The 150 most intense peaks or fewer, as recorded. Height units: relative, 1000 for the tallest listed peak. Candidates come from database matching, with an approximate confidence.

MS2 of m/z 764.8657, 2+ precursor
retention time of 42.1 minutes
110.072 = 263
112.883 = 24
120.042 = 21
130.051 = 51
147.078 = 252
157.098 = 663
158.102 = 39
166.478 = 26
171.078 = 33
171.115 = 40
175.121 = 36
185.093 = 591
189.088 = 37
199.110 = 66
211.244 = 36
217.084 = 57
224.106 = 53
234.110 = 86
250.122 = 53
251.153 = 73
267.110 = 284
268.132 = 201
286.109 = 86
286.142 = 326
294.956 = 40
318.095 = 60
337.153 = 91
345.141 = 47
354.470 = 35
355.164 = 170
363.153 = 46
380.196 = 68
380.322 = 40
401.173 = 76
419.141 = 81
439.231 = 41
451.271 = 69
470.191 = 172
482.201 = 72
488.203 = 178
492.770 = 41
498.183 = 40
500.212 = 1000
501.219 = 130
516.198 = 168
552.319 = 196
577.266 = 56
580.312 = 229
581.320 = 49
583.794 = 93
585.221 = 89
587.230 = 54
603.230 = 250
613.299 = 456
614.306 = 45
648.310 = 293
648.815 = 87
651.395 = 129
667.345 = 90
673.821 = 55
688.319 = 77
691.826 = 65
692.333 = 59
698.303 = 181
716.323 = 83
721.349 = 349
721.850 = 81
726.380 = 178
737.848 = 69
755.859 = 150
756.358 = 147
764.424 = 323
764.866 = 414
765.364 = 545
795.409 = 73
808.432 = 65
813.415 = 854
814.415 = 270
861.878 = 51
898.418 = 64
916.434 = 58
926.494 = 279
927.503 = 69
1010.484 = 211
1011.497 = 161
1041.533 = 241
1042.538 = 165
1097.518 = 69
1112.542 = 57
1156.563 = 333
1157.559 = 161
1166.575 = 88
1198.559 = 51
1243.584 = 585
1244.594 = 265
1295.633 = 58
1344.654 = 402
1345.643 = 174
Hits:
#1 SPTSDDISLLHESQ, very strong, 99%
Theoretical neutral mass: 1527.7053 Da | Share of listed intensity explained: 83% | Cleavages seen: 13 of 13 | Organism: Homo sapiens | Precursor neutral mass: 1527.717 Da | Residues the ladder does not order: none
Annotated peaks: 147.08 y1; 234.11 y2; 363.15 y3; 500.21 y4; 613.30 y5; 726.38 y6; 813.42 y7; 926.49 y8; 1041.53 y9; 1156.56 y10; 1243.58 y11; 1344.65 y12; 721.35 y13^2; 185.09 b2; 286.14 b3; 488.20 b5; 603.23 b6; 716.32 b7; 916.43 b9; 1166.58 b11; 583.79 b11^2; 1295.63 b12; 648.31 b12^2; 691.83 b13^2; 130.05 y1-NH3; 217.08 y2-NH3; 345.14 y3-H2O; 482.20 y4-H2O; 795.41 y7-H2O; 268.13 b3-H2O; 355.16 b4-H2O; 470.19 b5-H2O; 585.22 b6-H2O; 698.30 b7-H2O; 898.42 b9-H2O; 157.10 a2; 688.32 a7; 755.86 precursor-H2O^2; 764.87 precursor^2; 171.08 internal TS-H2O; 171.12 internal PT-CO; 189.09 internal TS; 199.11 internal PT; 251.15 internal LH; 267.11 internal HE; 318.10 internal SDD; 380.20 internal LHE; 401.17 internal PTSD; 419.14 internal TSDD; 451.27 internal SLLH; 516.20 internal PTSDD; 110.07 immonium H; 158.10 a2 M+1; 501.22 y4 M+1; 614.31 y5 M+1; 648.82 b12^2 M+1; 692.33 b13^2 M+1; 721.85 y13^2 M+1; 756.36 precursor-H2O^2 M+1; 765.36 precursor^2 M+1; 814.42 y7 M+1; 927.50 y8 M+1; 1042.54 y9 M+1; 1157.56 y10 M+1; 1244.59 y11 M+1

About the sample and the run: The sample is from Homo sapiens. Method used for fragmentation: HCD.